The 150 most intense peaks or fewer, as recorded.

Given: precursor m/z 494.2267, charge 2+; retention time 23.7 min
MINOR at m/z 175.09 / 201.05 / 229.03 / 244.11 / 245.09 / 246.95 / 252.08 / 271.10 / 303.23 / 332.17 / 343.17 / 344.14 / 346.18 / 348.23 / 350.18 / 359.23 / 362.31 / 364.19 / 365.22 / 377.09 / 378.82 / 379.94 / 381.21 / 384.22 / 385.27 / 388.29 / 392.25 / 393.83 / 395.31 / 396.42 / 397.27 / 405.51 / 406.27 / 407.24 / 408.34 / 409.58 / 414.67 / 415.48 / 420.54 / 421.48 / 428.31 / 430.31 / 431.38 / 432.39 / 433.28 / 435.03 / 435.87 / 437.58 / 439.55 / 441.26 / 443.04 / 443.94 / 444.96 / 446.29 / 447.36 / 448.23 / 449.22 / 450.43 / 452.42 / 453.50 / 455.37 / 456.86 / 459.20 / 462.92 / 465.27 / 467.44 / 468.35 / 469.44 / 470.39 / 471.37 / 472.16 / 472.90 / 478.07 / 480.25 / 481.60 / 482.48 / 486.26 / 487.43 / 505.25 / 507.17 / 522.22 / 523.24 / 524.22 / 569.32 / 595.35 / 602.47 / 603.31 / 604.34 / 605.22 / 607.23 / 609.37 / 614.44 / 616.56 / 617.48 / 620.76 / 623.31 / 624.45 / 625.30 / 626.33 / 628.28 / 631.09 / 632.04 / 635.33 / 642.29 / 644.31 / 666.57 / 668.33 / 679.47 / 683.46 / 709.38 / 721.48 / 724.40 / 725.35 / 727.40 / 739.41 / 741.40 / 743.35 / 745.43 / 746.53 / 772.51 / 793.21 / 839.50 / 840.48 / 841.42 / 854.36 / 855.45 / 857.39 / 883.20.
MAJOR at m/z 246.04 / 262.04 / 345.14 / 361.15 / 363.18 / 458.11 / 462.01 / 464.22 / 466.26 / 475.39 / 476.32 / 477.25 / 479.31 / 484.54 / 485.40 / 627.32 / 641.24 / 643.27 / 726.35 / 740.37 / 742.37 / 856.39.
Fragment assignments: 363.18 -> y3 +TDK; 464.22 -> y4 +T; 627.32 -> y5 +Y; 361.15 -> b3 +M[Oxidation]NV; 524.22 -> b4 +Y; 625.30 -> b5 +T; 345.14 -> y3-H2O; 343.17 -> b3-H2O; 344.14 -> b3-NH3; 507.17 -> b4-NH3; 607.23 -> b5-H2O; 262.04 -> b2 or y2; 726.35 -> y6 or b6; 485.40 -> p-H2O++; 362.31 -> b3 isotope; 465.27 -> y4 isotope; 628.28 -> y5 isotope
Sequence: M[Oxidation]NVYTTDK
Certainty: 99%
Theoretical neutral mass: 986.4379 Da
Observed mass: 986.439 Da
Residues whose order the peaks leave open: M1-V3, T6-K8

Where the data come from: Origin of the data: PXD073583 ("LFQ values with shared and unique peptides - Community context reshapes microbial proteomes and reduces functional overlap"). Synthetic consortia of gut-derived bacteria were grown as single cultures, pairwise cultures and four-member communities in YCFA medium with wheat straw fiber or fructose as the carbon source. Proteomes of cell pellets and supernatants were profiled to test how community partners, versus carbon source, shape each species' protein abundance and functional overlap. Cell pellets sonicated, proteins separated by SDS-PAGE with in-gel digestion, or S-Trap plus basic pH reversed-phase fractionation for pairwise pellets; supernatants enriched with StrataClean beads then gel. C18 nanoLC, CID data-dependent MS/MS on LTQ Orbitrap, Velos Pro or Elite. Sample conditions: medium: YCFA medium. Protease: trypsin. These are CID spectra. Expect fragment mass errors of up to 0.5 m/z.